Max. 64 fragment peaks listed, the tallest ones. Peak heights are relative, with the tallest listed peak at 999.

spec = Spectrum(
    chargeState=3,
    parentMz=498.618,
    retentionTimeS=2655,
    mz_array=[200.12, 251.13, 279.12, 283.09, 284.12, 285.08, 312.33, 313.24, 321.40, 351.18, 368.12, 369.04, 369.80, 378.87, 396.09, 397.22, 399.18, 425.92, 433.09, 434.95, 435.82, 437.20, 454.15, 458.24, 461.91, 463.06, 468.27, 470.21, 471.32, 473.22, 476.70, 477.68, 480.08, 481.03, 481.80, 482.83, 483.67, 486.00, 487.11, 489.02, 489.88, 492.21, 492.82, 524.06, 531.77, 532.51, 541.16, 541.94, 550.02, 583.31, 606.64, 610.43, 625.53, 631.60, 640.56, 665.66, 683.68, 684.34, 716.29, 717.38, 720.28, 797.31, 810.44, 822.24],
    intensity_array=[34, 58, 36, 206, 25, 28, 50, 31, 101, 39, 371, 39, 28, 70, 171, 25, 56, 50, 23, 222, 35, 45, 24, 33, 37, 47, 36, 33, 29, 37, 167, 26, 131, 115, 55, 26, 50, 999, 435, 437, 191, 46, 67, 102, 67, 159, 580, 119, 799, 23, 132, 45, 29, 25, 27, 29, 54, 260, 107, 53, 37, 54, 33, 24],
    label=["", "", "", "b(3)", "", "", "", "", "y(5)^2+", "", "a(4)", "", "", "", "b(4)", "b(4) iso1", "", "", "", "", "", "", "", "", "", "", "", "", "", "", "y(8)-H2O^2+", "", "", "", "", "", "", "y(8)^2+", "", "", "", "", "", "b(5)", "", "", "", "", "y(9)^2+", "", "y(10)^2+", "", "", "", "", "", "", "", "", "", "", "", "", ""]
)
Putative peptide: [Gln->pyro-Glu]-QGNIQTLDRPIKK 99%
Molecular formula: C65H112N20O20
Theoretical neutral mass: 1492.8362 Da
Explained intensity: 41%

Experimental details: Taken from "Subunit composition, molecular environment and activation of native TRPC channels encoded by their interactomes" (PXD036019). Species in the dataset: Mus musculus and Rattus norvegicus. The sample: material: brain plasma membrane-enriched fraction; extract: solubilised in ComplexioLyte CL-91. Proteins were subjected to digestion with trypsin. Fragment m/z values are accurate only to about 0.5.